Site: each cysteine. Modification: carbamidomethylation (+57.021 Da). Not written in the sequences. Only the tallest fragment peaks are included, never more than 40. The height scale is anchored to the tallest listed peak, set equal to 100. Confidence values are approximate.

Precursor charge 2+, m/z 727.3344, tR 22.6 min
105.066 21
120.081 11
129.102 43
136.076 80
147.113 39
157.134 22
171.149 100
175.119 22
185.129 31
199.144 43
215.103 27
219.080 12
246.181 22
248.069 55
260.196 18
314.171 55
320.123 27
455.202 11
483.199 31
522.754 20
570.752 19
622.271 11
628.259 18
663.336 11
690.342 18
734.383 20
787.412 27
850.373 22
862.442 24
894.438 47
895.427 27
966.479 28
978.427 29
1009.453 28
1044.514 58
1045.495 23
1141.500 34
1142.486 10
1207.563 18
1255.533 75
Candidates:
1. VVDMDGFEEERK (confident)
Mods: none
Theoretical neutral mass: 1452.6555 Da
Precursor mass error: -0.9 ppm
Matched intensity: 42%
Backbone bonds with an ion: 6 of 11
Protein's organism: Homo sapiens
Order not fixed by the main ion series: G6-F7, E8-R11
Fragment assignments:
105.066 21 n/a
120.081 11 immonium F
129.102 43 y1-H2O
136.076 80 n/a
147.113 39 y1
157.134 22 n/a
171.149 100 a2
175.119 22 n/a
185.129 31 n/a
199.144 43 b2
215.103 27 n/a
219.080 12 n/a
246.181 22 n/a
248.069 55 n/a
260.196 18 n/a
314.171 55 b3
320.123 27 internal-DGF
455.202 11 n/a
483.199 31 n/a
522.754 20 n/a
570.752 19 y9(2+)
622.271 11 n/a
628.259 18 y10(2+)
663.336 11 n/a
690.342 18 y5
734.383 20 n/a
787.412 27 n/a
850.373 22 n/a
862.442 24 n/a
894.438 47 y7
895.427 27 n/a
966.479 28 n/a
978.427 29 n/a
1009.453 28 y8
1044.514 58 n/a
1045.495 23 n/a
1141.500 34 n/a
1142.486 10 n/a
1207.563 18 n/a
1255.533 75 y10

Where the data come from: Taxon: Homo sapiens. Experimental condition: run type: fraction series; strain: Hep3B; material: cells; health: hepatocellular carcinoma; method: Q Exactive, data-dependent LC-MS/MS; fraction: fraction 19. Acquired with HCD fragmentation.